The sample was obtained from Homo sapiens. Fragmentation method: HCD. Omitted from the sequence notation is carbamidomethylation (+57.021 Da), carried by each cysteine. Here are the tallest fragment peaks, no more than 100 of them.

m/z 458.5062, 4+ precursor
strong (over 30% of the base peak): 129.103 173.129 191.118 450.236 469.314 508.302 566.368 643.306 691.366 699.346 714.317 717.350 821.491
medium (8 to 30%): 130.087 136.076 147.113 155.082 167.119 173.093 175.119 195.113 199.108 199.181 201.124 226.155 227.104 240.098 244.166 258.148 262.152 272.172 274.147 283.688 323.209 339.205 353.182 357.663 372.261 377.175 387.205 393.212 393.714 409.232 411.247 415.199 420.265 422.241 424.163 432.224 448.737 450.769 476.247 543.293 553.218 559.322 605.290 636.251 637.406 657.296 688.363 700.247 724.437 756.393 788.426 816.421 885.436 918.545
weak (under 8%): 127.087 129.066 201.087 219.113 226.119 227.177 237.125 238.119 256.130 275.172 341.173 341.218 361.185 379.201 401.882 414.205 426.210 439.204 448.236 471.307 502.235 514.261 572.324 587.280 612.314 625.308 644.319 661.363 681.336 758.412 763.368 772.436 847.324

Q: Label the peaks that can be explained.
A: 129.103 is y_1-H2O, 130.087 is y_1-NH3, 136.076 is Y immonium, 147.113 is y_1, 226.155 is b_2, 238.119 is int PSA-H2O, 256.130 is int PSA, 275.172 is y_5-NH3++, 283.688 is y_5++, 323.209 is int PPK, 339.205 is y_10+++, 353.182 is int PPSA, 372.261 is y_3, 379.201 is int PPPS, 411.247 is y_8++, 415.199 is int PGPY, 448.236 is b_9-H2O++, 448.737 is b_9-H2O++ isotope, 450.236 is int PPPSA, 450.769 is y_9-H2O++, 469.314 is y_4, 502.235 is int PGPYS, 508.302 is y_10++, 543.293 is b_5, 566.368 is y_5, 612.314 is b_6-H2O, 637.406 is y_6, 699.346 is b_7-H2O, 724.437 is y_7, 788.426 is a_8, 816.421 is b_8, 821.491 is y_8, 918.545 is y_9

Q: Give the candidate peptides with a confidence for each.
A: KPGPYSSVPPPSAPPPKK
Chance of being right: 90%

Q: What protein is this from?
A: Nucleolar and coiled-body phosphoprotein 1 (NOLC1, Q14978), residues 285 to 302.

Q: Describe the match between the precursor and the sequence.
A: From the calculated m/z, 458.5083, an error of -4.5 ppm follows.

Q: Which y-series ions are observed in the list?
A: y1, y3, y4, y5, y6, y7, y8, y9 and y10.

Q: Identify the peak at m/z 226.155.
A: It is b_2 at m/z 226.155: the first 2 residues (KP), charge 1+.